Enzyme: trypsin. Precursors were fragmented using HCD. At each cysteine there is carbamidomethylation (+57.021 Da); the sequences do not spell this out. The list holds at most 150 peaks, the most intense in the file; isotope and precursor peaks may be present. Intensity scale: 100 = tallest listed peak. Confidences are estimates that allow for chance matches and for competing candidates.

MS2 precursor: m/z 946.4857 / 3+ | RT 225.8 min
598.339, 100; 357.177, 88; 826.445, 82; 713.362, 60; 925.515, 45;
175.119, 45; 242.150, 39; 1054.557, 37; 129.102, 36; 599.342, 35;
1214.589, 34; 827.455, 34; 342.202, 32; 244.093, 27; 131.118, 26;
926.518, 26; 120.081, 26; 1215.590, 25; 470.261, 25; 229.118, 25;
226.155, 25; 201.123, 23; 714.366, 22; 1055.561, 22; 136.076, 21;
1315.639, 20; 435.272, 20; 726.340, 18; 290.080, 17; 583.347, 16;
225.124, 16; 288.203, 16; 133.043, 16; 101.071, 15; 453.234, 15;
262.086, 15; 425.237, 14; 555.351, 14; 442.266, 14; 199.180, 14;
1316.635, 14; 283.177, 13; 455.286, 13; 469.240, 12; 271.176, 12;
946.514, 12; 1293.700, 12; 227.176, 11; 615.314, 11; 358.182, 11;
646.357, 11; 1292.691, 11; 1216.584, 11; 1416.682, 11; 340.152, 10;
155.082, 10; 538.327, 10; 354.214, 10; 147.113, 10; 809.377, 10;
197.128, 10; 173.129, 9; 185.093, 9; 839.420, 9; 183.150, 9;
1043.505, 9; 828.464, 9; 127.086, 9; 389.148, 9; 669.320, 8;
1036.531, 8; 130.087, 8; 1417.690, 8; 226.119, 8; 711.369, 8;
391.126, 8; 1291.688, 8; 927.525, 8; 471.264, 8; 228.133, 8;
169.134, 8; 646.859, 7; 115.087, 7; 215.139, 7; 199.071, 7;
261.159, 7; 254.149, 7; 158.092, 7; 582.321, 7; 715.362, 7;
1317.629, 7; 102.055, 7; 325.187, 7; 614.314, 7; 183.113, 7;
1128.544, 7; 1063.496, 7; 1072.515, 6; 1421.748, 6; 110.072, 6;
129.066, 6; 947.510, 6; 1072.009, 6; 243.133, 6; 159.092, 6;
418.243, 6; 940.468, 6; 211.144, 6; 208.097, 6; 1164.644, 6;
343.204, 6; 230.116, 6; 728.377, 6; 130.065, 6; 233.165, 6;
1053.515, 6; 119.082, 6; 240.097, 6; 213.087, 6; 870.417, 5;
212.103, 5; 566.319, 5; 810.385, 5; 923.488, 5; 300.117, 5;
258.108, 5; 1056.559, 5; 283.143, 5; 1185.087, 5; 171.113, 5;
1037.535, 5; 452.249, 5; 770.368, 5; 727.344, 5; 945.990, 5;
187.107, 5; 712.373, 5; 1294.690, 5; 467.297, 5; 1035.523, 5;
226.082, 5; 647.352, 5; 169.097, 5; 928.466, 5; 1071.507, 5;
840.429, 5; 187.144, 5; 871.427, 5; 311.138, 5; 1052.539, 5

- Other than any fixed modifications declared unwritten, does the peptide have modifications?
  No, nothing to report.

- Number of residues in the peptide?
  It contains 24 residues.

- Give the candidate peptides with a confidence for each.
  LQDLLLGPKADEQTTCEVLDYFLR, very strong

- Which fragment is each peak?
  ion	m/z
y1 +R	175.119
y2 +L	288.203
y3 +F	435.272
y4 +Y	598.339
y5 +D	713.362
y6 +L	826.445
y7 +V	925.515
y8 +E	1054.557
y9 +C	1214.589
y10 +T	1315.639
y11 +T	1416.682
y18(2+)	1071.507
b2 +LQ	242.150
b3 +D	357.177
b4 +L	470.261
b5 +L	583.347
b12	1293.700
b12(2+)	647.352
y1-NH3	158.092
y2-NH3	271.176
y3-NH3	418.243
b2-NH3	225.124
b3-NH3	340.152
b4-H2O	452.249
b4-NH3	453.234
b5-NH3	566.319
a4	442.266
a5	555.351
internal GP-CO	127.086
internal GP	155.082
internal LG	171.113
internal LL-CO	199.180
internal DL-CO	201.123
internal PK	226.155
internal LL	227.176
internal DL	229.118
internal FL-CO	233.165
internal EQ-H2O	240.097
internal QD	244.093
internal EQ	258.108
internal FL	261.159
internal TC	262.086
internal YF-CO	283.143
internal GPK	283.177
internal CE	290.080
internal YF	311.138
internal DLL	342.202
internal GPKA	354.214
internal CEV	389.148
internal TCE	391.126
internal DLLL	455.286
internal PKADEQ	669.320
immonium Q	101.071
immonium E	102.055
immonium F	120.081
immonium C(cam)	133.043
immonium Y	136.076
internal DLL isotope	343.204
b3 isotope	358.182
b4 isotope	471.264
y4 isotope	599.342
y5 isotope	714.366
y6 isotope	827.455
y6 2nd isotope	828.464
y7 isotope	926.518
y7 2nd isotope	927.525
y8 isotope	1055.561
y8 2nd isotope	1056.559
y18(2+) isotope	1072.009
y18(2+) 2nd isotope	1072.515
y9 isotope	1215.590
y9 2nd isotope	1216.584
y10 isotope	1316.635
y10 2nd isotope	1317.629
y11 isotope	1417.690